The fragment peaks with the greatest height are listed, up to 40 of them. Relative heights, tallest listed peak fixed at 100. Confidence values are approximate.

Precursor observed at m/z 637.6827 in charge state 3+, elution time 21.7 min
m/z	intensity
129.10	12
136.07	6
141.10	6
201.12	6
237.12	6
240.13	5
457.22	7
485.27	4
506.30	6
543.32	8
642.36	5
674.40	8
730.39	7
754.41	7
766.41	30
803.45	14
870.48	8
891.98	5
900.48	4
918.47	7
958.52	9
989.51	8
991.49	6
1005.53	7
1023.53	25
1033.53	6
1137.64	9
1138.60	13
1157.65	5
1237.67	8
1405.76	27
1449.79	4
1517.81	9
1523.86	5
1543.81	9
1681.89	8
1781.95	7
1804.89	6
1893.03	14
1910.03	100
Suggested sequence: KTYLPAVDEKLRDLYS 90%
Modified residues: none; Elemental formula: C87H139N21O27; Calculated mass: 1910.0149 Da; Precursor error: +5.9 ppm; Cleavages seen: 6 of 15; Protein: Apolipoprotein C-II (APOC2, P02655); Precursor neutral mass: 1910.026 Da
Fragment annotation:
m/z 766.41: y6
m/z 1138.60: y9
m/z 1237.67: y10
m/z 1405.76: y12
m/z 1681.89: y14
m/z 891.98: y15(2+)
m/z 506.30: b4
m/z 674.40: b6
m/z 1005.53: y8-18
m/z 870.48: b8-18
m/z 136.07: immonium Y

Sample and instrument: The sample analysed here came from Homo sapiens. Experimental condition: run type: fraction series; strain: IHW09063; material: HLA-homozygous B lymphoblastoid cells; medium: RPMI with 15% fetal bovine serum and sodium pyruvate; extract: HLA-DQ-bound peptides (SPVL3 antibody affinity eluate); fraction: RP-HPLC fraction 21. Note that the peptides were measured with no protease digestion. The instrument was TripleTOF 5600.